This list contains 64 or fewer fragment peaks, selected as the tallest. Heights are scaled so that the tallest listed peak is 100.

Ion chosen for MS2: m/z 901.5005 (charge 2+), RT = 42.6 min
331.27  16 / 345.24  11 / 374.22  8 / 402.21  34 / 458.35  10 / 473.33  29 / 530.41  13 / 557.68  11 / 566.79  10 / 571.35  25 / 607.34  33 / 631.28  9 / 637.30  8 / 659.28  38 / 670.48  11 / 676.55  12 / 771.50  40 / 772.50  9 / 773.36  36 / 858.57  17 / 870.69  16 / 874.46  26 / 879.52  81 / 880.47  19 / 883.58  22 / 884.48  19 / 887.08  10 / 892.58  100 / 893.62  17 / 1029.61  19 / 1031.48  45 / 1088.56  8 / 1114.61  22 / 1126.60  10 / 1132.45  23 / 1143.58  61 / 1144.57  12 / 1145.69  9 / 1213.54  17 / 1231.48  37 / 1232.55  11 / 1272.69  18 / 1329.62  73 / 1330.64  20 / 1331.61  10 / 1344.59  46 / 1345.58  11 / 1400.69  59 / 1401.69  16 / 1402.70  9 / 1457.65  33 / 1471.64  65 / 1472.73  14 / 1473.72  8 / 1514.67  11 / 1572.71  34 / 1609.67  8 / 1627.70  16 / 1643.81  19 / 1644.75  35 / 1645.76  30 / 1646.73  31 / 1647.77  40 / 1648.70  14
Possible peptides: {"(tmt)-TAAGENEETVIIGLR": "99%"}
Chemical formula: C74[13C]4H133N20[15N]O27 | Theoretical neutral mass: 1800.9784 Da | Error: +4.4 ppm | Intensity explained: 63% | Bond coverage: 13 of 14 | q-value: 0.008 | Neutral mass: 1800.986 Da | Termini: one end was not made by the enzyme | Order not fixed by the main ion series: none
Fragment assignments: 345.24 (y3) | 458.35 (y4) | 571.35 (y5) | 670.48 (y6) | 771.50 (y7) | 1029.61 (y9) | 1143.58 (y10) | 1272.69 (y11) | 637.30 (y11^2) | 1329.62 (y12) | 1400.69 (y13) | 1471.64 (y14) | 331.27 (b1) | 402.21 (b2) | 473.33 (b3) | 659.28 (b5) | 773.36 (b6) | 1031.48 (b8) | 1132.45 (b9) | 1231.48 (b10) | 1344.59 (b11) | 1457.65 (b12) | 1514.67 (b13) | 1627.70 (b14) | 1126.60 (y10-NH3) | 1213.54 (b10-H2O) | 374.22 (a2) | 631.28 (a5) | 892.58 (precursor-H2O^2) | 772.50 (y7 M+1) | 1144.57 (y10 M+1) | 1232.55 (b10 M+1) | 1330.64 (y12 M+1) | 1345.58 (b11 M+1) | 1401.69 (y13 M+1) | 1472.73 (y14 M+1)

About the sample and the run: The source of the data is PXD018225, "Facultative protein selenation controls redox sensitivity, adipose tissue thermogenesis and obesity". Sample from Mus musculus. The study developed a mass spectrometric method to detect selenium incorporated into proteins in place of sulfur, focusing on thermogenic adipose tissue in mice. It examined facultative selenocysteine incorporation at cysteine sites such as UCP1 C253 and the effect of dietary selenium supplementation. The peptides result from digestion with trypsin. For these measurements the instrument was LTQ Orbitrap Velos and fragmentation was done by CID. Fragment tolerance: 0.5 m/z.